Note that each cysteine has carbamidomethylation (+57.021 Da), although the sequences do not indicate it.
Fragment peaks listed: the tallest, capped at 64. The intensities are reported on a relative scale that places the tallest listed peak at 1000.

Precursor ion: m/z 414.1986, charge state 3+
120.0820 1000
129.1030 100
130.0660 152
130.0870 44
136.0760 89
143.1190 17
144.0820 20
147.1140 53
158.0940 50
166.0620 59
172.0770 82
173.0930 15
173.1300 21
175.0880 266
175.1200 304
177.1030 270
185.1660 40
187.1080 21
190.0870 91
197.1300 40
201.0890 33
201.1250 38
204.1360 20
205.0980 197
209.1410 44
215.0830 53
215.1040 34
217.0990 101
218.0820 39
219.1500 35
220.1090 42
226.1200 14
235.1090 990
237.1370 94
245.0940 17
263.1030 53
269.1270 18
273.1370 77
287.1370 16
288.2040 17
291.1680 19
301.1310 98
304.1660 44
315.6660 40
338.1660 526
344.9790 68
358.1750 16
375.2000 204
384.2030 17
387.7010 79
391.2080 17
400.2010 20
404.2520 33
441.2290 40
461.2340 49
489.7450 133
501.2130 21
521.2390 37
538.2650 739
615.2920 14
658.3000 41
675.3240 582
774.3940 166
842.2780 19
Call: DFGFVHYAER
Confidence: firm, 99%
Modifications: none
Calculated mass: 1239.5673 Da
Error: +5.4 ppm
Peak identities:
120.0820  imm. F
235.1090  a2
538.2650  y4
675.3240  y5
338.1660  y5^2
175.1200  y1
177.1030  internal FG-CO
375.2000  y3
205.0980  internal FG
774.3940  y6
489.7450  y8^2
301.1310  internal HY
237.1370  internal VH
136.0760  imm. Y
387.7010  y6^2
273.1370  internal HY-CO
263.1030  b2
158.0940  y1-NH3
461.2340  y7^2
304.1660  y2
209.1410  internal VH-CO
658.3000  y5-NH3
441.2290  internal GFVH
521.2390  y4-NH3
201.0890  internal AE
501.2130  internal HYAE
400.2010  internal VHY
245.0940  b2-H2O
384.2030  internal FVH
287.1370  y2-NH3
358.1750  y3-NH3
173.0930  internal AE-CO

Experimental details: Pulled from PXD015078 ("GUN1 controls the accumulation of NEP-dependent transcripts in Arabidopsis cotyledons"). The sample comes from Arabidopsis thaliana. The sample: strain: Col-0; genotype: wild type; material: seedlings (cotyledons); treatment: lincomycin; time: 6 days after sowing; extract: soluble protein fraction. The sample was digested using trypsin. Measured on Q Exactive.